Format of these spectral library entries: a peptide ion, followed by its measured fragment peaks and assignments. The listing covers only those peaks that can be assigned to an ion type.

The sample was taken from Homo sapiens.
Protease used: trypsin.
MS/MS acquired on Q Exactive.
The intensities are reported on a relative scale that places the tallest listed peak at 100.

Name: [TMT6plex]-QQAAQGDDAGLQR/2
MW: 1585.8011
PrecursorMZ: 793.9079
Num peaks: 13
101.071 8 Imm-Q
112.087 6 Imm-R-NH3
175.119 67 y1
230.170 100 tag ion
286.151 18 y2-NH3
330.233 34 a1
358.228 37 b1
486.288 40 b2
544.320 68 y5
557.324 21 b3
628.364 16 b4
659.348 36 y6
1043.490 11 b8
How sure: near certain

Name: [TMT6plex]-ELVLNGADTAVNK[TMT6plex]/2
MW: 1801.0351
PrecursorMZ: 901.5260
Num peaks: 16
230.170 100 tag ion
331.218 11 a1
359.212 61 b1
376.275 43 y1
444.303 11 a2
472.297 45 b2
490.318 26 y2
543.367 6 a3
571.365 37 b3
589.385 5 y3
660.429 4 y4
684.450 16 b4
761.468 11 y5
798.490 4 b5
1214.657 7 y10-NH3
1231.689 5 y10
How sure: near certain

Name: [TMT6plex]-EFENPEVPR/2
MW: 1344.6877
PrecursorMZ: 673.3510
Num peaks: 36
102.055 2 Imm-E
112.087 3 Imm-R-NH3
120.080 5 Imm-F
175.119 28 y1
199.108 8 int(PE-CO)
212.103 8 int(NP)
227.103 19 int(PE)
230.170 53 tag ion
255.145 39 y2-NH3
272.172 38 y2
326.172 9 int(PEV)
331.217 23 a1
341.145 5 int(ENP)
354.213 6 y3-NH3
359.213 36 b1
371.241 25 y3
391.161 4 int(FEN)
478.287 8 a2
506.280 18 b2
597.335 24 y5
607.328 12 a3
635.324 36 b3
664.351 4 parent-H2O(2+)
694.351 11 y6-NH3
711.378 23 y6
721.370 12 a4
731.356 4 b4-H2O
749.368 100 b4
840.421 11 y7
846.419 7 b5
947.467 19 a6
958.433 4 b6-NH3
975.463 61 b6
987.491 31 y8
1046.533 7 a7
1074.527 9 b7
How sure: near certain